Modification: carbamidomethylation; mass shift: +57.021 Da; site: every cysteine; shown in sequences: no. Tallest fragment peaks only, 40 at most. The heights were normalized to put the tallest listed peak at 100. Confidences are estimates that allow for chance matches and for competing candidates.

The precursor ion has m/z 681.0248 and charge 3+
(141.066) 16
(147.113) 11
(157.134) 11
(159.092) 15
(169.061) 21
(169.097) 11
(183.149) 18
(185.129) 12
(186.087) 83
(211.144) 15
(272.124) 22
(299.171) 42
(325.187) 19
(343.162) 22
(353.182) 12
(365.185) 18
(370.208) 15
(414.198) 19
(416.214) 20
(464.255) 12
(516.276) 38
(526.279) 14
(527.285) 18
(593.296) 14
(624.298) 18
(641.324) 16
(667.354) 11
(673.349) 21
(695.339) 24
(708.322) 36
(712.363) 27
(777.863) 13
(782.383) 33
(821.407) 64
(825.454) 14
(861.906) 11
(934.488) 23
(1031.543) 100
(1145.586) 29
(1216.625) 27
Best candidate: ANLAAEAAIANPLLDEVSMK
Confidence in the match: very strong
Also possible: none close
Modifications: none | Mass error: -1.7 ppm | Matched intensity: 79% | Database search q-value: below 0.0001 | Measured neutral mass: 2040.053 Da
Fragment ions:
  147.113 y1
  157.134 int LA-28
  169.061 b2-17
  183.149 int PL-28
  185.129 int LA
  186.087 b2
  211.144 int PL
  272.124 int AAE
  299.171 b3
  325.187 int NPL
  343.162 int AAEA
  353.182 b4-17
  365.185 y3
  370.208 b4
  464.255 y4
  516.276 y9(2+)
  593.296 y5
  624.298 b7-17
  641.324 b7
  695.339 b8-17
  708.322 y6
  712.363 b8
  821.407 y7
  825.454 b9
  934.488 y8
  1031.543 y9
  1145.586 y10
  1216.625 y11

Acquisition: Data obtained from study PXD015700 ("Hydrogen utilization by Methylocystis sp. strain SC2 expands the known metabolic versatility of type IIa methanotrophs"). Origin (species): Methylocystis hydrogenophila. Sample conditions: strain: SC2; material: cells. The protease used was trypsin. Mass spectrometer: Q Exactive.